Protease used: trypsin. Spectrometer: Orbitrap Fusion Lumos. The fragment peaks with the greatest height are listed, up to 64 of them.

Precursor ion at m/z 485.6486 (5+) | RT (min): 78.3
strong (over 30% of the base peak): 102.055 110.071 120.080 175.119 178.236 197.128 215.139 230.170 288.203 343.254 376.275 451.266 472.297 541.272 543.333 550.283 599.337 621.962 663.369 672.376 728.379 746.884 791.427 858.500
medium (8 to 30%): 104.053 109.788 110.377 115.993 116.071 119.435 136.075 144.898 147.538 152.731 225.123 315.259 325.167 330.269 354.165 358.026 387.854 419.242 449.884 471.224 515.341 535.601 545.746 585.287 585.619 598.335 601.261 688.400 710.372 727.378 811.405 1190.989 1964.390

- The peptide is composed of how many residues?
  The peptide has 18 residues.

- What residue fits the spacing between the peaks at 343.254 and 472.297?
  Gap 129.043: glutamate (E), residue mass 129.043.

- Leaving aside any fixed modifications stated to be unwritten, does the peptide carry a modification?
  Yes, list a TMT 6/10/11-plex tag on the N-terminus.

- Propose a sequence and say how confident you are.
  1. [TMT6plex]-LEAEMEAARHEHQLMLMR | confident

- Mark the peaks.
  imm E at 102.055, imm M at 104.053, imm H at 110.071, y(1) at 175.119, whole tag at 230.170, a(1) at 315.259, b(1) at 343.254, y(3) at 419.242, b(2) at 472.297, a(3) at 515.341, y(13)^3 at 541.272, b(3) at 543.333, y(4) at 550.283, y(5) at 663.369, b(4) at 672.376, y(12)^2 at 746.884, y(6) at 791.427, y(13)^2 at 811.405

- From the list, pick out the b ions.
  b1, b2, b3 and b4.